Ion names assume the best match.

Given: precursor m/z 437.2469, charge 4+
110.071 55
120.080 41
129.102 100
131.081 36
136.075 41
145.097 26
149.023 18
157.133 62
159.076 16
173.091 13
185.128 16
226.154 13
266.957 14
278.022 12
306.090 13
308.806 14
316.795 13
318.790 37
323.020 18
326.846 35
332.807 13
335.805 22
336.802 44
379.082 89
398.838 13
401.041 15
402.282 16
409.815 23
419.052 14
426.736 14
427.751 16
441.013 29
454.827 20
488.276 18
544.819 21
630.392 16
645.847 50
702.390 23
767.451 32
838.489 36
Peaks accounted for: 110.071 = imm(H), 157.133 = a2, 185.128 = b2, 488.276 = y8^2, 544.819 = y9^2, 630.392 = y5, 645.847 = y11^2, 702.390 = y12^2, 767.451 = y6, 838.489 = y7
Top hit: ALSALSDLHAHKLRVD
How sure: very high, 99%
Mods: none
Molecular formula: C76H128N24O23
Precursor error: +0.0 ppm
Matched intensity: 29%
Backbone bonds with an ion: 8 of 15
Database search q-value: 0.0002
Organism: Homo sapiens

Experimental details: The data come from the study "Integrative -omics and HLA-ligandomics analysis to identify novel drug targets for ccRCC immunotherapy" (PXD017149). The sample is from Homo sapiens. Recorded for this sample: material: tumor tissue; clinical group: clear cell renal cell carcinoma; extract: HLA class II peptides (Tü39 and L243 immunoprecipitation). The experiment did not involve protease digestion of the sample. For these measurements the instrument was LTQ Orbitrap and fragmentation was done by HCD.